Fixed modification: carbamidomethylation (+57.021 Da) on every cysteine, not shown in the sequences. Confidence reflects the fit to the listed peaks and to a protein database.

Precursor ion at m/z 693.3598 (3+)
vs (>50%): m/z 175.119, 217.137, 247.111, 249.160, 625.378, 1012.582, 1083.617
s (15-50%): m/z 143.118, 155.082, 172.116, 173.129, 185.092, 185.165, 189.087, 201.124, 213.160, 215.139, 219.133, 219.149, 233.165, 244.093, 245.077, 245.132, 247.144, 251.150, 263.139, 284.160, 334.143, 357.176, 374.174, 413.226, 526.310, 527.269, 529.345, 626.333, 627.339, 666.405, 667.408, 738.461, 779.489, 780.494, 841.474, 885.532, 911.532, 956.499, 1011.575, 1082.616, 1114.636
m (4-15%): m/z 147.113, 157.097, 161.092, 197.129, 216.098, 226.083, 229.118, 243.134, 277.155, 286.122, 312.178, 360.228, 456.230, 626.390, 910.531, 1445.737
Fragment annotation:
ion	m/z
y1	175.119
y2	312.178
y3	413.226
y4	526.310
y5	625.378
y6	738.461
y7	885.532
y9	1114.636
y12	1445.737
b2	277.155
b3-NH3	374.174
a2	249.160
int(LNE)	357.176
int(FIV)	360.228
Candidate: YLNELSDETQFIVITHR (confidence 99%)
Modifications: none
Calculated monoisotopic mass: 2077.0480 Da
Mass error: +4.6 ppm
Intensity explained: 25%
Precursor neutral mass: 2077.058 Da
Likely co-fragmented peptide: TSIATMIHLIQR (2+, m/z 692.39): b2 189.087, y4 529.345, y5 666.405, y6 779.489, y7 910.531, y8 1011.575, y9 1082.616

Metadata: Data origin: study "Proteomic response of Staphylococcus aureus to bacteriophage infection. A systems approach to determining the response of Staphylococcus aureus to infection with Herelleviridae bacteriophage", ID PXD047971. The sample originates from Staphylococcus aureus. The sample: strain: SA191REV (sequence type 239); material: cells; medium: LB. Protein digestion was performed with trypsin. The instrument was Q Exactive HF.